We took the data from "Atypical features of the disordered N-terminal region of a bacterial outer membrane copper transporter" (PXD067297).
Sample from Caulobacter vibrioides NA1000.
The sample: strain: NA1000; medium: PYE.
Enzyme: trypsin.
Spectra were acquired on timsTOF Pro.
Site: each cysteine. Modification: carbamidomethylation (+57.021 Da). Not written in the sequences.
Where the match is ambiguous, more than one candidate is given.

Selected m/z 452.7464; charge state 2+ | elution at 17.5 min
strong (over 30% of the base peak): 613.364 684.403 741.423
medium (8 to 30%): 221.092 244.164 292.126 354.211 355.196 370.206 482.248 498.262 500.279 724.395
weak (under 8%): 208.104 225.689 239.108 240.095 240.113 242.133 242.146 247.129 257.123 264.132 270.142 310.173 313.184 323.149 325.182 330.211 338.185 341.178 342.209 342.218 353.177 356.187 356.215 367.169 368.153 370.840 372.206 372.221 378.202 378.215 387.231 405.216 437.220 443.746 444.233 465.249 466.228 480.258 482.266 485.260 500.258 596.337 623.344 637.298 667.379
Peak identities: 244.16: y(2) | 372.22: y(3) | 500.28: y(4) | 613.36: y(5) | 684.40: y(6) | 741.42: y(7) | 221.09: b(2) | 292.13: b(3) | 405.22: b(4) | 354.21: y(3)-H2O | 355.20: y(3)-NH3 | 482.27: y(4)-H2O | 242.13: y(4)-NH3^2 | 596.34: y(5)-NH3 | 667.38: y(6)-NH3 | 724.40: y(7)-NH3 | 264.13: a(3) | 443.75: p-H2O^2 | 444.23: p-NH3^2 | 257.12: int. QQ | 313.18: int. AIQ | 370.21: int. IQQ
Candidate peptides:
  YGAIQQPK (0.99)
Modifications: none
Molecular formula: C41H65N11O12
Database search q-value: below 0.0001
Protein match: TonB-dependent receptor (CCNA_01859, A0A0H3C8C8)
Protein positions: 431-438
Protein's organism: Caulobacter vibrioides
Cleavage: one end was not made by the enzyme